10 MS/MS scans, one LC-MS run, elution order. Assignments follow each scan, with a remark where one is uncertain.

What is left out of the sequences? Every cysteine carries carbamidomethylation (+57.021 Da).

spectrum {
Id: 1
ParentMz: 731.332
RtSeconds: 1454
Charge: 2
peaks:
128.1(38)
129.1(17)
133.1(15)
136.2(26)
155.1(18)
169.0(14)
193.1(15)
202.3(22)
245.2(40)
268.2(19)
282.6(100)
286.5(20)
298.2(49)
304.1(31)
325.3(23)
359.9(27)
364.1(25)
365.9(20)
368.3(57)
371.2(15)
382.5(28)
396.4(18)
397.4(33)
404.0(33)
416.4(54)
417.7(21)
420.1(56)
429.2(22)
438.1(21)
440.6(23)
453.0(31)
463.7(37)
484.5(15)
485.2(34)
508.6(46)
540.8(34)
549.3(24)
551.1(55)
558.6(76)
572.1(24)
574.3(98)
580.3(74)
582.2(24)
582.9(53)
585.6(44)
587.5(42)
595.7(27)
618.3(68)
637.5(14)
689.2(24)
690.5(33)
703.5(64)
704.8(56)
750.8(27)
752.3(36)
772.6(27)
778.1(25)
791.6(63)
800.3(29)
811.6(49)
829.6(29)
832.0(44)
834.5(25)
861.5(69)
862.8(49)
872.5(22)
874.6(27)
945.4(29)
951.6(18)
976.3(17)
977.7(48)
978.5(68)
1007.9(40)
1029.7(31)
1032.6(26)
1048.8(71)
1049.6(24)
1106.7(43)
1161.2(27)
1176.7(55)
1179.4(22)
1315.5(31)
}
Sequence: EGVQADATATNN(+0.98)GGR, 0.50
Neutral mass: 1460.649 Da
Peaks accounted for:
268.2 b3-H2O
286.5 b3
396.4 b4-H2O or y8++
397.4 b4-NH3
485.2 b5
690.5 y7
772.6 b8
791.6 y8
862.8 y9
977.7 y10
1048.8 y11
1049.6 y11 13C
1176.7 y12

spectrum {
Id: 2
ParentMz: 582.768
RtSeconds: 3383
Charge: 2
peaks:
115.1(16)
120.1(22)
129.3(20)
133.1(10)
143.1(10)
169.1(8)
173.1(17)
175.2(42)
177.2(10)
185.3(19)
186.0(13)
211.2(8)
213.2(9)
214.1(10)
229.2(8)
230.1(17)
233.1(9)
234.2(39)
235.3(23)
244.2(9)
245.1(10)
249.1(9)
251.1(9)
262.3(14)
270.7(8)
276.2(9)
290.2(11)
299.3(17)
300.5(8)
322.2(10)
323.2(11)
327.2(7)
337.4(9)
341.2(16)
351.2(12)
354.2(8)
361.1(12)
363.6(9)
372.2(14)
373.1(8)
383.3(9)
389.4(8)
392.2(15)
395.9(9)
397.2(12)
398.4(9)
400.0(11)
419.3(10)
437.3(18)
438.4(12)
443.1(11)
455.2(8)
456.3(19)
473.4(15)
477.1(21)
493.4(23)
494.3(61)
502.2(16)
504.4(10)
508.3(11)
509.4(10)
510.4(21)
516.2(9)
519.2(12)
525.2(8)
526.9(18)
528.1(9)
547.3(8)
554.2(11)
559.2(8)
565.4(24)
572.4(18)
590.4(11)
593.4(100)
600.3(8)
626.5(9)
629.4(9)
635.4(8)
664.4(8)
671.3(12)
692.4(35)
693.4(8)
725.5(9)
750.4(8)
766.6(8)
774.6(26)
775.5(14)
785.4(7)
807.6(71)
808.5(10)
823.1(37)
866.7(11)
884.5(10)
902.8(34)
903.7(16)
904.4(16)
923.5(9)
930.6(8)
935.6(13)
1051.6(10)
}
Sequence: N(+0.98)GGQDVVGFDR, 0.98
Chemical formula: C48H73N15O19 | Matched intensity: 32% | Backbone bonds with an ion: 9 of 10 | Neutral mass: 1163.521 Da
Peaks accounted for:
120.1 imm F
173.1 b2
175.2 y1
213.2 b3-NH3
230.1 b3
290.2 y2
341.2 b4-NH3
419.3 y3-H2O
437.3 y3
455.2 b5-H2O
494.3 y4
572.4 b6
593.4 y5
692.4 y6
693.4 y6 13C
807.6 y7
808.5 y7 13C
935.6 y8

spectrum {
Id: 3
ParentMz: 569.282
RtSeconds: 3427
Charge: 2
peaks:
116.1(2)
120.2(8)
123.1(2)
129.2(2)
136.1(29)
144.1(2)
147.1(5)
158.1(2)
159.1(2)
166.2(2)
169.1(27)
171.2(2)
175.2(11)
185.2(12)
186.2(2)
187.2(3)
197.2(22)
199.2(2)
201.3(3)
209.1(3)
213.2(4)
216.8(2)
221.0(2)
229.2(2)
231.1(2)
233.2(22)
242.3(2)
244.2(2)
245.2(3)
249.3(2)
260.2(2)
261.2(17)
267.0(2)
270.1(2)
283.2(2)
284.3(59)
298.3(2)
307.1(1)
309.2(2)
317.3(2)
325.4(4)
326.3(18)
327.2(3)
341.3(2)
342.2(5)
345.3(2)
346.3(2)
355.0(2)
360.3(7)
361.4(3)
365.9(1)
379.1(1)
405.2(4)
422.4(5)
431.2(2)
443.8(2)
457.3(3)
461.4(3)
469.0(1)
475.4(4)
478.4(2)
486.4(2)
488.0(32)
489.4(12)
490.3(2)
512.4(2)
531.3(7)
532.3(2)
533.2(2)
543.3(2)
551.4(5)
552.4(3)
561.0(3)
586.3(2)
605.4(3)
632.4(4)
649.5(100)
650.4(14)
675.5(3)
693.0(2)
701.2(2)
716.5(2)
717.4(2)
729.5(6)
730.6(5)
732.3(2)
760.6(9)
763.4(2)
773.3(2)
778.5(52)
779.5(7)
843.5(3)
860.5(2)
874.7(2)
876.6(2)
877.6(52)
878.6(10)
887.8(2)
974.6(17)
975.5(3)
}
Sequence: TGTTNGVTSGNK isolated at M+1, 0.98
Chemical formula: C44H77N15O20 | Matched intensity: 15% | Backbone bonds with an ion: 6 of 11 | Neutral mass: 1136.549 Da (M+1 peak)
Peaks accounted for:
147.1 y1
261.2 y2
405.2 y4
457.3 b5-H2O
475.4 b5
489.4 y5-NH3
490.3 y5-NH3 13C
605.4 y6
860.5 y9-NH3
877.6 y9
878.6 y9 13C

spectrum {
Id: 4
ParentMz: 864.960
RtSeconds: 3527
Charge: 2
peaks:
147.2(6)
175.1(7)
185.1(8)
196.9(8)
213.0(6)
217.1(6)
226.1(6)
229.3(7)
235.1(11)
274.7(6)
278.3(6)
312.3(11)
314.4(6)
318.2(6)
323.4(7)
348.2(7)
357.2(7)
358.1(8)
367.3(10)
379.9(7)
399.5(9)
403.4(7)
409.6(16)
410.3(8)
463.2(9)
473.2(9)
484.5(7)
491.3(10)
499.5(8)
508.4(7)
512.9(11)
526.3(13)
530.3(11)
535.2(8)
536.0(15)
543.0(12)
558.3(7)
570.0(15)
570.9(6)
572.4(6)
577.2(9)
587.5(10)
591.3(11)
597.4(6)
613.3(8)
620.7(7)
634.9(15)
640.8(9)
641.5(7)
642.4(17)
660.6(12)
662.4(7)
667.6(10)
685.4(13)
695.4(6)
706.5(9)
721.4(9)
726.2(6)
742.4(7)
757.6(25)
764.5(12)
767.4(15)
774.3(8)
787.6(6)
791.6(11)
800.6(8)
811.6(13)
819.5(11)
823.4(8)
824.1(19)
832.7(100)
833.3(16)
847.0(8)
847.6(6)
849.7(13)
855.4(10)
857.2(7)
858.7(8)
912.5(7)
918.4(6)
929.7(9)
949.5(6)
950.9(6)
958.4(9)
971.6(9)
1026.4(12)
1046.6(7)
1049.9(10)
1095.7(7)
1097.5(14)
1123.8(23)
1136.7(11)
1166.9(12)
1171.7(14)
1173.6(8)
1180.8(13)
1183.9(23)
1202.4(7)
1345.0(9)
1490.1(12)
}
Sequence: GLM(+15.99)ARPDGSTIEVPIR isolated at M+1, 0.50
Neutral mass: 1727.905 Da (M+1 peak)
Peaks accounted for:
175.1 y1
318.2 b3
484.5 y4
642.4 b6
757.6 b7
971.6 y9
1183.9 y11

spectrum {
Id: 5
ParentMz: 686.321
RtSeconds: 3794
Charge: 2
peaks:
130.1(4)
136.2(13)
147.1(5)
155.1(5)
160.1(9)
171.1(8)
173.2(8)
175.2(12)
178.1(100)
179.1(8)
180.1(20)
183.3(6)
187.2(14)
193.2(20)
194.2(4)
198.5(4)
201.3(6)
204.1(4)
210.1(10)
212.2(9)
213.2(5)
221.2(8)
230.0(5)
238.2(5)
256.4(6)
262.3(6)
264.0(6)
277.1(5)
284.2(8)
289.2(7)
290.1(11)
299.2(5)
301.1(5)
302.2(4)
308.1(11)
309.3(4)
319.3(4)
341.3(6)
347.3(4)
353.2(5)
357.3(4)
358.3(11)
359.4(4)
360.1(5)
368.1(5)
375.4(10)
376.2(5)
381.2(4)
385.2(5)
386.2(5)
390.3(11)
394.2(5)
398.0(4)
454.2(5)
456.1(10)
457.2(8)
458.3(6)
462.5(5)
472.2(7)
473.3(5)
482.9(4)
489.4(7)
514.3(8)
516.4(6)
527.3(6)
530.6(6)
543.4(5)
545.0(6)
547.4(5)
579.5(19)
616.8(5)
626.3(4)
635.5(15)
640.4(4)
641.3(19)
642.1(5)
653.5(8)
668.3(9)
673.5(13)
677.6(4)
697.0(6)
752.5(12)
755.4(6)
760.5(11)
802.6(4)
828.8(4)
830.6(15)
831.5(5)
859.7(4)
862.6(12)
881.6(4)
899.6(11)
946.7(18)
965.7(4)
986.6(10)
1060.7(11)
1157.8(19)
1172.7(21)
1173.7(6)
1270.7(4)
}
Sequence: TPGESFVEYADR isolated at M+1, 0.85
Chemical formula: C60H87N15O22 | Matched intensity: 17% | Backbone bonds with an ion: 8 of 11 | Neutral mass: 1370.627 Da (M+1 peak)
Peaks accounted for:
136.2 imm Y
171.1 a2
175.2 y1
238.2 b3-H2O
256.4 b3
290.1 y2
357.3 a4
385.2 b4
635.5 y11++ or y5-H2O
653.5 y5
752.5 y6
881.6 y7-H2O
899.6 y7
986.6 y8
1172.7 y10
1173.7 y10 13C

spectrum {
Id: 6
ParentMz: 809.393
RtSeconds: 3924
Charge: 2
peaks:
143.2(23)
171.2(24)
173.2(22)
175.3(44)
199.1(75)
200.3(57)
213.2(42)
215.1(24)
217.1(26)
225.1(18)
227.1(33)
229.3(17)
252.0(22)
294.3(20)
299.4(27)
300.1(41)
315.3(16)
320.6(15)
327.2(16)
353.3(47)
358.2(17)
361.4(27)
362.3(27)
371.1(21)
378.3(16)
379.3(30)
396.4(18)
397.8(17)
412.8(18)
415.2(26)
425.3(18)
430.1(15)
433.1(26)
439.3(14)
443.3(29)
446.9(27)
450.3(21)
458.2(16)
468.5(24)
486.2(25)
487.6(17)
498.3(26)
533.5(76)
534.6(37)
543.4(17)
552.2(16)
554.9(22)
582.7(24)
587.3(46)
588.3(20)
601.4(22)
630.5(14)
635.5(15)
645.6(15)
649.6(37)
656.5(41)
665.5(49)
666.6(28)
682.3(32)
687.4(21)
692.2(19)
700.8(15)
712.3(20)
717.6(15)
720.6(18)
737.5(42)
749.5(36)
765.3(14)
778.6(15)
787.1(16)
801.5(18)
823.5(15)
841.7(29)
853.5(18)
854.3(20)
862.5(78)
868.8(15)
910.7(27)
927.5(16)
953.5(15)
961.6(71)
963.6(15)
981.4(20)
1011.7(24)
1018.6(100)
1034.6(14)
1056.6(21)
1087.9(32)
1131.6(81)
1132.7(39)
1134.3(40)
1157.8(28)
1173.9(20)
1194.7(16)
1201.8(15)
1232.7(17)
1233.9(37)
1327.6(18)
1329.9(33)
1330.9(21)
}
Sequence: ESAPTLGVITDGDADR isolated at M+1, 0.99
Chemical formula: C66H109N19O28 | Matched intensity: 31% | Backbone bonds with an ion: 11 of 15 | Neutral mass: 1616.771 Da (M+1 peak)
Peaks accounted for:
175.3 y1
199.1 b2-H2O
217.1 b2
361.4 y3
533.5 y5
656.5 b7
665.5 y13++
737.5 b8-H2O
749.5 y7
862.5 y8
961.6 y9
1018.6 y10
1131.6 y11
1132.7 y11 13C
1232.7 y12
1329.9 y13
1330.9 y13 13C

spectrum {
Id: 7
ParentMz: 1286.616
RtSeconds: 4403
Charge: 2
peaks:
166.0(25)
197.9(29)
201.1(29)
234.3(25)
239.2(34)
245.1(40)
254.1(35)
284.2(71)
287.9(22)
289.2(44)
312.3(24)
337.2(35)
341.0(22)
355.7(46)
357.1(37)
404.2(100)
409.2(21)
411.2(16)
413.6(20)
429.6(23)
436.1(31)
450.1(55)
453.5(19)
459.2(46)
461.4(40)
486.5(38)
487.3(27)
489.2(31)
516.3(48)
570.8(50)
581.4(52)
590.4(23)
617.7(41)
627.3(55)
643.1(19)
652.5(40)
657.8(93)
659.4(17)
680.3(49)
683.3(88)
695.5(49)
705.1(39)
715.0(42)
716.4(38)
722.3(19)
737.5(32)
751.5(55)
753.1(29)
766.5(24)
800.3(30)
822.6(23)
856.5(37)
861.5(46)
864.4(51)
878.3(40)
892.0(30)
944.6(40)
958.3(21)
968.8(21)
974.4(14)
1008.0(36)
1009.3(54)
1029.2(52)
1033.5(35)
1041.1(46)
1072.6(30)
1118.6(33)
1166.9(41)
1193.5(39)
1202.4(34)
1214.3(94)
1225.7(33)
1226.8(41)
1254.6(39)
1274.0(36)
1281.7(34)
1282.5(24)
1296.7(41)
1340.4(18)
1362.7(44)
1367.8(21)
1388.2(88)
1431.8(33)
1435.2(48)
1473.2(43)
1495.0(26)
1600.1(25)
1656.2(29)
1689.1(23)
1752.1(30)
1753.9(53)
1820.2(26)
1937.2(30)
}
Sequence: TALAEAPVYGSGSAASSGDYVADAAAAK isolated at M+1, 0.90
Chemical formula: C110H171N29O42 | Matched intensity: 10% | Backbone bonds with an ion: 9 of 27 | Neutral mass: 2571.217 Da (M+1 peak)
Peaks accounted for:
201.1 y2-NH3
289.2 y3
357.1 b4
716.4 y8
753.1 b8
800.3 y18++
1008.0 y22++
1225.7 y13
1296.7 y14
1367.8 y15

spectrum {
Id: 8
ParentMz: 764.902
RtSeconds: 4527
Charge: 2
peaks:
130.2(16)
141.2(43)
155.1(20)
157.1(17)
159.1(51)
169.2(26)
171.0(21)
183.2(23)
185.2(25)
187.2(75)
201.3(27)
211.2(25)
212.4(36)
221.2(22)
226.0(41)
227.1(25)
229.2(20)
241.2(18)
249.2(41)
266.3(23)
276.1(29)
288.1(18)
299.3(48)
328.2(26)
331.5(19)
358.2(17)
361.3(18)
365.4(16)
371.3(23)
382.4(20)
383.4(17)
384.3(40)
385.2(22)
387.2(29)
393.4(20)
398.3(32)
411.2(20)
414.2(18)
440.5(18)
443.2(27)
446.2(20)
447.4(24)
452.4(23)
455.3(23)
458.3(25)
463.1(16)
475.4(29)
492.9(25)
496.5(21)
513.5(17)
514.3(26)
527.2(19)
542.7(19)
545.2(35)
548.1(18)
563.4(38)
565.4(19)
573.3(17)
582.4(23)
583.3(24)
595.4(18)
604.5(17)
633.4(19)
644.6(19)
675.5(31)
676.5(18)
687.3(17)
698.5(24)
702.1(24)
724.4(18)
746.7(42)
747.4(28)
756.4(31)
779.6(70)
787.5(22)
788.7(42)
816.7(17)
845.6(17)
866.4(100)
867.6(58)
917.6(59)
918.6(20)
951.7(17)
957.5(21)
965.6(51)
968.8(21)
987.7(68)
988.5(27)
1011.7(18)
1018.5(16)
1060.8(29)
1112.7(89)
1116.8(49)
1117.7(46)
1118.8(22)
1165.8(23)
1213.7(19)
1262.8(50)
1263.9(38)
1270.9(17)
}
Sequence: IANLEAQ(+0.98)LAEAQTR, 0.85
Chemical formula: C64H109N19O24 | Matched intensity: 15% | Backbone bonds with an ion: 8 of 13 | Neutral mass: 1527.789 Da
Peaks accounted for:
185.2 b2
299.3 b3
475.4 y4
513.5 a5
595.4 b6-NH3
604.5 y5
675.5 y6
676.5 y6 13C
756.4 prec-H2O++
788.7 y7
917.6 y8
918.6 y8 13C
1117.7 y10
1118.8 y10 13C
1213.7 y11-NH3

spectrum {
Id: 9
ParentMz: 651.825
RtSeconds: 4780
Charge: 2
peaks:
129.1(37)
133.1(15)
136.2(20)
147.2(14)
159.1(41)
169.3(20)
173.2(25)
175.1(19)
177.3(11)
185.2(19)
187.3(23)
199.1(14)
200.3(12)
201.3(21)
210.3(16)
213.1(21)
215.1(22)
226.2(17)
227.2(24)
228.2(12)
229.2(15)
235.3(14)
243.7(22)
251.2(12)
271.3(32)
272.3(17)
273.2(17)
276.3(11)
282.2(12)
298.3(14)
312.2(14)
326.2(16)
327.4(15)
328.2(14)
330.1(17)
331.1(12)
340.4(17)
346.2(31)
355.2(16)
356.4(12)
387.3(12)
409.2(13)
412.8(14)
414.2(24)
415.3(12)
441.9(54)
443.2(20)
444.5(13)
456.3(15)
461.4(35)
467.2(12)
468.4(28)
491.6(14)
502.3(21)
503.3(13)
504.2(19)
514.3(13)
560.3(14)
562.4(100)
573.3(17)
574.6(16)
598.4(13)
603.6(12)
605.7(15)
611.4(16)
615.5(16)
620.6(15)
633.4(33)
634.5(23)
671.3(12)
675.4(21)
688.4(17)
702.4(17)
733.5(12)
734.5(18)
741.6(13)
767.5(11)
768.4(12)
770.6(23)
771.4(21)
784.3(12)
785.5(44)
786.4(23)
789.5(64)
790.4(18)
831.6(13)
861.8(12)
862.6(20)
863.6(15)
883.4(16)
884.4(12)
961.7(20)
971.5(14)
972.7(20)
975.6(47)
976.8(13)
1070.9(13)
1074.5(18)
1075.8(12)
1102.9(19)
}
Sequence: VDIWNITN(+0.98)GNR, 0.95; or VDIWNITNGN(+0.98)R, 0.05
Localization is not certain.
Chemical formula: C56H87N17O19 | Matched intensity: 26% | Backbone bonds with an ion: 8 of 10 | Neutral mass: 1301.635 Da
Peaks accounted for for the leading candidate:
159.1 imm W
175.1 y1
187.3 a2
215.1 b2
271.3 y2-H2O
346.2 y3
443.2 y4-H2O
461.4 y4
514.3 b4
562.4 y5
611.4 b5-NH3
675.4 y6
741.6 b6
789.5 y7
790.4 y7 13C
975.6 y8

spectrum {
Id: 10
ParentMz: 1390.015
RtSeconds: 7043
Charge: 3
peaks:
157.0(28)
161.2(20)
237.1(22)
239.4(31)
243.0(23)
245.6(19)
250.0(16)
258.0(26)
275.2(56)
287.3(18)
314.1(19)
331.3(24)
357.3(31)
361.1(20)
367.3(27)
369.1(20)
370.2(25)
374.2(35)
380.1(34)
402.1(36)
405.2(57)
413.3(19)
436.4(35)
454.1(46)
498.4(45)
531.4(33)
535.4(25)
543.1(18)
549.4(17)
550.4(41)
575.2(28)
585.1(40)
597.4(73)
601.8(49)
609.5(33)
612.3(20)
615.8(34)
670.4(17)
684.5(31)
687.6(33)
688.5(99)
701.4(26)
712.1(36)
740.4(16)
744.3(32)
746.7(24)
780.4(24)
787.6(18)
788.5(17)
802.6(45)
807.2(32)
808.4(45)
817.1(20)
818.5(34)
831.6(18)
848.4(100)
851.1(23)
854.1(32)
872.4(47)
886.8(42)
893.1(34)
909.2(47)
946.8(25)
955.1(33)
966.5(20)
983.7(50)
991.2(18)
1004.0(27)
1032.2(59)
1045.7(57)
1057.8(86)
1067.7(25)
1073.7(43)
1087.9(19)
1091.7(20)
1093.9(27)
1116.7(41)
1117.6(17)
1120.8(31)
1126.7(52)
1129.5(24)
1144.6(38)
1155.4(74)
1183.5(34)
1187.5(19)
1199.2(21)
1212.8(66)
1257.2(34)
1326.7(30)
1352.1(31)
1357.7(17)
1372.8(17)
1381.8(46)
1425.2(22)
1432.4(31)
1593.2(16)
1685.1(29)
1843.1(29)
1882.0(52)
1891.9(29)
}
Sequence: QIQAGQFDTNQLADGEYTIGFNSLTDALGN(+0.98)PVVSAPTNAK isolated at M+1, 0.50; or QIQAGQFDTNQLADGEYTIGFNSLTDALGNPVVSAPTNAK isolated at M+2, 0.15; or QIQAGQFDTNQLADGEYTIGFN(+0.98)SLTDALGNPVVSAPTNAK isolated at M+1, 0.10
The 1 Da shift has two readings: isotope or deamidation.
Neutral mass: 4167.023 Da (M+1 peak)
Peaks accounted for for the leading candidate:
250.0 b5++
370.2 b3
498.4 b5
670.4 y7-H2O or y14++
688.5 y7
787.6 y8
886.8 y9
983.7 y10
991.2 b18++
1144.6 y23++
1326.7 b12-H2O
1593.2 b30++

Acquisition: Peptides were produced with trypsin as the protease. Fragmentation type: HCD. Fragment masses are of low resolution, good to about 0.5 m/z.